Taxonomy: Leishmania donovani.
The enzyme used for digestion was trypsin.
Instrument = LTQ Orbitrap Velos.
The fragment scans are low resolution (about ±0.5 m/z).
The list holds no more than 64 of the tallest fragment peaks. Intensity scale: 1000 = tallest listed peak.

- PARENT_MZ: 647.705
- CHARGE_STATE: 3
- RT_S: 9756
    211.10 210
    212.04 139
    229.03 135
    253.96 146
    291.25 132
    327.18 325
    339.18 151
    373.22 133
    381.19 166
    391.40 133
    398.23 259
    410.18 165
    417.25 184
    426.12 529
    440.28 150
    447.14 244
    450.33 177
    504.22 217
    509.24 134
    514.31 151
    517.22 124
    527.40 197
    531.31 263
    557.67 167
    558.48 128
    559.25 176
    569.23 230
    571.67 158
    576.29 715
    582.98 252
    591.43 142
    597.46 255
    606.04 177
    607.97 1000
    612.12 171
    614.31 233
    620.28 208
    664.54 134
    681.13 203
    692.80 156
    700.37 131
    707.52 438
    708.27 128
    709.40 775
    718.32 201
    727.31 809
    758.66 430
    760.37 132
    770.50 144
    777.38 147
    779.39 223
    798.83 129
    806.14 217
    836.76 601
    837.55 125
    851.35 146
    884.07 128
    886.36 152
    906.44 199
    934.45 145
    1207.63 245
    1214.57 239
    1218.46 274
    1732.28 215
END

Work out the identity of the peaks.
559.25 y9++
373.22 y9+++
1214.57 y10
607.97 y10++
664.54 y11++
707.52 y12++
758.66 y13++
836.76 y15++
886.36 y16++
327.18 b4
426.12 b5
614.31 b7
727.31 b8
760.37 b15++
798.83 y14-H2O++
509.24 b6-H2O
709.40 b8-H2O
398.23 a5

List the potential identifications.
AVVGVTSLPPHLEAFLYK
Assignment confidence: 0.99

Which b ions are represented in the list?
b4, b5, b7, b8 and b15.

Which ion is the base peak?
m/z 607.97 represents y10++, namely the last 10 residues (PPHLEAFLYK), charge 2+.

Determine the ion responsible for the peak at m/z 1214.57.
The peak at m/z 1214.57 is assigned to y10, which represents the last 10 residues (PPHLEAFLYK), charge 1+.